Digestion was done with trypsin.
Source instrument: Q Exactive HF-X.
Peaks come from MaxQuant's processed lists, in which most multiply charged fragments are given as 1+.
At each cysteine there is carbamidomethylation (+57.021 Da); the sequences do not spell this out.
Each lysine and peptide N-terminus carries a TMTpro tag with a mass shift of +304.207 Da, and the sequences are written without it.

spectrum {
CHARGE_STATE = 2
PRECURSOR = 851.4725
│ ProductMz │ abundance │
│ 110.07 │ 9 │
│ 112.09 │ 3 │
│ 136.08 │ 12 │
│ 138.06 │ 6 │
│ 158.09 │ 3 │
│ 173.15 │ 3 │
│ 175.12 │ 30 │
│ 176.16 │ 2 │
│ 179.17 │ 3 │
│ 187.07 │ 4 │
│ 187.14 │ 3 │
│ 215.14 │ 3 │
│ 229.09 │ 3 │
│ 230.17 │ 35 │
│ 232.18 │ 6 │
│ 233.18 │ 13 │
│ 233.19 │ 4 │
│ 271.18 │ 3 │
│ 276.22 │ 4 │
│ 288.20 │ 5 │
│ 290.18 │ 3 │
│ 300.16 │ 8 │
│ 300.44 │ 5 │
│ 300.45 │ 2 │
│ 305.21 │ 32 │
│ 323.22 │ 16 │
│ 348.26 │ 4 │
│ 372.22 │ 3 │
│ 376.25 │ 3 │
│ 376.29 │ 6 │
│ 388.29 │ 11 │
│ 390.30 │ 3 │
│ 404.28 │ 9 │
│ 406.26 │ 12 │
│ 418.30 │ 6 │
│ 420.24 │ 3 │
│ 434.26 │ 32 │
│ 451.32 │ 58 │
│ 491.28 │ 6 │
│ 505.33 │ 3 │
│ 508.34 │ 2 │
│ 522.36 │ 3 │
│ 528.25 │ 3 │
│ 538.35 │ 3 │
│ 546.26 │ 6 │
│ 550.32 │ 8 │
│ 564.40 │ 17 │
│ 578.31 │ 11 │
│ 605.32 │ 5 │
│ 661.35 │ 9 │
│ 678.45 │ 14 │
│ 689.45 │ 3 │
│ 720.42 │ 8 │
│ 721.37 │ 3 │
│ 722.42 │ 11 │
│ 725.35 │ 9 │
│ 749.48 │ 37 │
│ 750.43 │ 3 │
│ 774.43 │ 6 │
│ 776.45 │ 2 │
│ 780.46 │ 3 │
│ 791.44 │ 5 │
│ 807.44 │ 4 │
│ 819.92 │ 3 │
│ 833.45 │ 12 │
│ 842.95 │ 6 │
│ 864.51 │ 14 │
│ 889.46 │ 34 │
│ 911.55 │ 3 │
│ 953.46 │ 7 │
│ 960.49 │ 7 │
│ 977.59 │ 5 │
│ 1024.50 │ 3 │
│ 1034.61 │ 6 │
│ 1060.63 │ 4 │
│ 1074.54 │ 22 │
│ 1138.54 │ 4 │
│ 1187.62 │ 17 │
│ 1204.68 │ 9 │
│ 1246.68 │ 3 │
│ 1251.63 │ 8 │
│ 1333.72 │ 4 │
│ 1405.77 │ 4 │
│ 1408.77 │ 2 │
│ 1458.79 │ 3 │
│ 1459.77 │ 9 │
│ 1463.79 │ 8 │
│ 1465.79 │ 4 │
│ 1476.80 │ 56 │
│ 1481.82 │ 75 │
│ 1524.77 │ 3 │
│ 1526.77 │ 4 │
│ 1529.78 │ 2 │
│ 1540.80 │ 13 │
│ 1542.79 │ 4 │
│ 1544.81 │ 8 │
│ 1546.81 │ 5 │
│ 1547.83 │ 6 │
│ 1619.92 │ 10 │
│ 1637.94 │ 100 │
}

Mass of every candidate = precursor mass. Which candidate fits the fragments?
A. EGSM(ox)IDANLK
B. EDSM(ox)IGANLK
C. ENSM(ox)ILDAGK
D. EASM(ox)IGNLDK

Candidate A: EGSM(ox)IDANLK. Matching the b and y ions to the spectrum gives 14 for A, 9 for B, 4 for C and 3 for D.

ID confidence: 99%
Peak identities:
451.32	y1
564.40	y2
678.45	y3
749.48	y4
864.51	y5
977.59	y6
434.26	b1
491.28	b2
578.31	b3
725.35	b4
953.46	b6
1024.50	b7
1138.54	b8
1251.63	b9
1060.63	y7-CH4SO
1204.68	y9-CH4SO
661.35	b4-CH4SO
774.43	b5-CH4SO
889.46	b6-CH4SO
960.49	b7-CH4SO
1074.54	b8-CH4SO
1187.62	b9-CH4SO
406.26	a1
550.32	a3
842.95	precursor-NH3++
300.16	internal-IDA
305.21	whole tag